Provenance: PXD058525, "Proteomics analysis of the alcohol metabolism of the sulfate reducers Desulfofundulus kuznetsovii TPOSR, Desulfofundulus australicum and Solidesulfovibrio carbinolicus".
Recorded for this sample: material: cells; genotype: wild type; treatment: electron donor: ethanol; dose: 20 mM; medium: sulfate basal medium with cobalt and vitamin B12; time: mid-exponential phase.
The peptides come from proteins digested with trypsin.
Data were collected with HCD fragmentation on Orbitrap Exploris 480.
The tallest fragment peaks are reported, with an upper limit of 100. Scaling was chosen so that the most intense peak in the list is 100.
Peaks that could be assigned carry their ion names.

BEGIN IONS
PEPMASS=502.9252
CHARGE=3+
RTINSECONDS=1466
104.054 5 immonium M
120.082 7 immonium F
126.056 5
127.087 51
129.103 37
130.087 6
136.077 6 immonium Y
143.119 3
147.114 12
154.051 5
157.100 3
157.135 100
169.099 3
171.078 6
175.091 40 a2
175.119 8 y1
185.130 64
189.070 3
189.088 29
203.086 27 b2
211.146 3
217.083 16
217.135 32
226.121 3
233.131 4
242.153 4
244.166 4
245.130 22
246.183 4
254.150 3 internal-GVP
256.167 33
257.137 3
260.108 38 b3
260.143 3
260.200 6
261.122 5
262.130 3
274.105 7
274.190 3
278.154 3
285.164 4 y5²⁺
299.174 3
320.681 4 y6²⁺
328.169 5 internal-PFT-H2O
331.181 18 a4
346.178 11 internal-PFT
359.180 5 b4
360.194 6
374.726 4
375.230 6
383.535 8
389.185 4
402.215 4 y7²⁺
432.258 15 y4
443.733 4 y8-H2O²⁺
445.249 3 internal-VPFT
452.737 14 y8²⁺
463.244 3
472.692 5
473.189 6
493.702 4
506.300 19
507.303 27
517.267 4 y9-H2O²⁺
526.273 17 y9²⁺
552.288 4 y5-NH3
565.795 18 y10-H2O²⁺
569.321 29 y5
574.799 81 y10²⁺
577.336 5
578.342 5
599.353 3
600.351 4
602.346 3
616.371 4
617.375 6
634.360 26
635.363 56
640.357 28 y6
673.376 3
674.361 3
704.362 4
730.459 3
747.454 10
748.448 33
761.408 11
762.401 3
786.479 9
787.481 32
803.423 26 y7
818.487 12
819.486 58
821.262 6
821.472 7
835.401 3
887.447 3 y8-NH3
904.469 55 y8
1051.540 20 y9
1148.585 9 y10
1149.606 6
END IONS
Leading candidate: AMGVPFTYAHGSIR
Estimated confidence: 99%
PTMs: none
Calculated mass: 1505.7449 Da
Precursor error: +5.9 ppm
Bonds covered: 10 of 13
Protein match: Cysteine desulfurase (nifS, A0A4P6HKH4)
Protein positions: 338-351
Neutral mass: 1505.754 Da
Residues the ladder does not order: A1-M2, G11-I13
Probably co-isolated: ALALGAPYVK, charge 2, m/z 501.81; its peaks: 147.114 = y1, 185.130 = b2, 246.183 = y2, 256.167 = b3, 506.300 = y4, 577.336 = y5, 634.360 = y6, 818.487 = y8